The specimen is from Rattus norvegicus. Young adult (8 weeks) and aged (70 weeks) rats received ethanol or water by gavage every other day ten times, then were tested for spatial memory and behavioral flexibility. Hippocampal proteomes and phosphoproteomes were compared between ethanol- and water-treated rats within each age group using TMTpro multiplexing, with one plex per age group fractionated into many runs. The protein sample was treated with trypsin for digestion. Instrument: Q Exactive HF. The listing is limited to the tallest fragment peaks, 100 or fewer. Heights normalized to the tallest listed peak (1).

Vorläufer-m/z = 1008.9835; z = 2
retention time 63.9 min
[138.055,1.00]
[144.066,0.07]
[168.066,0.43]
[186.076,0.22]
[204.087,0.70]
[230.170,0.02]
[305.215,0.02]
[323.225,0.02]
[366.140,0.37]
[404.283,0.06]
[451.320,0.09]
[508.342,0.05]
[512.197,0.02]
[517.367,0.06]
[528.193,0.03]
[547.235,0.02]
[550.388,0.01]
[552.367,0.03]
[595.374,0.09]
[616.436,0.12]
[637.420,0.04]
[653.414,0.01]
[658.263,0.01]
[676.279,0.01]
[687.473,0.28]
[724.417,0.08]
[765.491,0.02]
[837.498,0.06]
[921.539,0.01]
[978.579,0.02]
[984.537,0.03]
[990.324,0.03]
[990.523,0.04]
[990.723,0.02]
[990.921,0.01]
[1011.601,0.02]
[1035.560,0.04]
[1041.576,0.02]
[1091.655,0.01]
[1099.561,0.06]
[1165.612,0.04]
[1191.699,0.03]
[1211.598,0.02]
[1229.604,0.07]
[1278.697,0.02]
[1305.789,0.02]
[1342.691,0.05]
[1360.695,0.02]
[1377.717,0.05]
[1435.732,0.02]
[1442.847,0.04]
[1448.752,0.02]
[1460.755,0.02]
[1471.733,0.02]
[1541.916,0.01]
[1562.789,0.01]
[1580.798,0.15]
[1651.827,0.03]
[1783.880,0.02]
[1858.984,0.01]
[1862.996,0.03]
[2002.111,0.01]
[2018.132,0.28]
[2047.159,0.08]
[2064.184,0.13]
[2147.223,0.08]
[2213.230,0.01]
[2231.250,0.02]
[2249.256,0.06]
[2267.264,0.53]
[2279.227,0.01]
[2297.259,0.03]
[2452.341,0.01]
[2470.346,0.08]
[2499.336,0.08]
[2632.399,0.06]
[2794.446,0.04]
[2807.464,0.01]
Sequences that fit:
#1 TTTNEELEDM(+15.99)LESGK(+304.21) - 0.90
Modifications: oxidation on M10 and a TMTpro tag on K15; Monoisotopic mass: 2015.9530 Da; Mass error: -0.3 ppm; Intensity explained: 9%; Backbone bonds with an ion: 9 of 14; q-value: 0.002; Protein: Syntaxin-1B (Stx1b, P61265); Protein's organism: Rattus norvegicus
What each peak is: y1 451.320, y2 508.342, y3 595.374, y4 724.417, y5 837.498, y6 984.537, y7 1099.561, b5 547.235, b6 676.279, y7-CH4SO 1035.560, b6-H2O 658.263, tag ion 305.215